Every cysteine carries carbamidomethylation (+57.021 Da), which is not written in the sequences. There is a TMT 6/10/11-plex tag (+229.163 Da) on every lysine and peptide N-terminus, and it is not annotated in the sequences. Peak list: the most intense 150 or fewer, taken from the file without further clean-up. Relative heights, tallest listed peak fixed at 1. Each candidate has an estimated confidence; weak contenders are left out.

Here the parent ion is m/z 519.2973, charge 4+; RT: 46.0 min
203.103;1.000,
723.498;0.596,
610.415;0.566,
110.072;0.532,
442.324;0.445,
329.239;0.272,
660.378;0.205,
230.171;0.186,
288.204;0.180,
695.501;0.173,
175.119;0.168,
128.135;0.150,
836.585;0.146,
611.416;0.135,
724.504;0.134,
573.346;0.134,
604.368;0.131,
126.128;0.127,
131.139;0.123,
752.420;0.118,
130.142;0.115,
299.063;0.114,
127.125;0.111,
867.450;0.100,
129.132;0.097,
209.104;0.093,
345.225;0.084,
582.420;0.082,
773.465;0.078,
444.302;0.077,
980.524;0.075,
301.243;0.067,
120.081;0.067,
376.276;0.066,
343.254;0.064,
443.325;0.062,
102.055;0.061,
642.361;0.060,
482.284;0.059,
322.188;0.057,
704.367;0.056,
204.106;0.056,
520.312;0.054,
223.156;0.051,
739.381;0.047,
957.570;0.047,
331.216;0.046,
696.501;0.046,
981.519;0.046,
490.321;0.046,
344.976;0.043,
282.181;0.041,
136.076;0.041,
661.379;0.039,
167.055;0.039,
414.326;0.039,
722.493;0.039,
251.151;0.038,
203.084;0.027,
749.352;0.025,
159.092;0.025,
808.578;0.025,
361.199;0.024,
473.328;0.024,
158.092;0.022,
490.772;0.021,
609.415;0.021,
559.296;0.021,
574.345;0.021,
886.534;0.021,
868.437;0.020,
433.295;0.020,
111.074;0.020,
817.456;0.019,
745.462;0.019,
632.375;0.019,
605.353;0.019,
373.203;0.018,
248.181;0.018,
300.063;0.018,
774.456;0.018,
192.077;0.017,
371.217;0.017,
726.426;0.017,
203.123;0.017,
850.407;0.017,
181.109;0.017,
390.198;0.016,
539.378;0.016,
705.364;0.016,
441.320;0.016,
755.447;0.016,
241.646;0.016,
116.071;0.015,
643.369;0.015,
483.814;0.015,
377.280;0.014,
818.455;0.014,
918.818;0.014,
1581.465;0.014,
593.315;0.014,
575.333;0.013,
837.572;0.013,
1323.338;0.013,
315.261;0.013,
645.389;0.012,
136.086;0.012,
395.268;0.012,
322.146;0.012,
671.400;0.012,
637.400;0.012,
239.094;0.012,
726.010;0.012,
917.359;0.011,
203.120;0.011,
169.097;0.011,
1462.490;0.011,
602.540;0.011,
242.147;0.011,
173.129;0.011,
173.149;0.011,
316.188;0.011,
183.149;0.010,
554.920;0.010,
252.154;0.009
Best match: TLESLLAHLQEQHGLR
Estimated probability: 0.99
Modifications: only the fixed ones
Formula: C88[13C]4H153N26[15N]O27
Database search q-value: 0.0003
Protein match: Ubiquitin-like modifier-activating enzyme 7 (UBA7, P41226)
Protein's organism: Homo sapiens
Order not shown by the fragments: E11-Q12
Identified fragments: 175.119 (y1); 288.204 (y2); 345.225 (y3); 482.284 (y4); 241.646 (y4 2+); 739.381 (y6); 867.450 (y7); 980.524 (y8); 490.772 (y8 2+); 559.296 (y9 2+); 373.203 (y9 3+); 331.216 (b1); 444.302 (b2); 573.346 (b3); 660.378 (b4); 773.465 (b5); 886.534 (b6); 957.570 (b7); 604.368 (b9 2+); 158.092 (y1-NH3); 593.315 (y5-NH3); 850.407 (y7-NH3); 642.361 (b4-H2O); 755.447 (b5-H2O); 745.462 (a5); 322.188 (int(LAH)); 102.055 (immonium E); 110.072 (immonium H); 230.171 (intact tag); 126.128 (reporter); 127.125 (reporter); 128.135 (reporter); 129.132 (reporter); 130.142 (reporter); 131.139 (reporter); 111.074 (immonium H iso1); 574.345 (b3 iso1); 643.369 (b4-H2O iso1); 661.379 (b4 iso1); 981.519 (y8 iso1)
Likely also present: VLPALLPS (2+, m/z 519.84): 203.103 (y2); 316.188 (y3); 442.324 (b2); 539.378 (b3); 610.415 (b4); 723.498 (b5); 836.585 (b6)

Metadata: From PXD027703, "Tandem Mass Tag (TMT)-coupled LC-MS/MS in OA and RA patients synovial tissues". Taxonomy: Homo sapiens. Digestion enzyme: trypsin. Note that the data were acquired on Q Exactive with HCD fragmentation.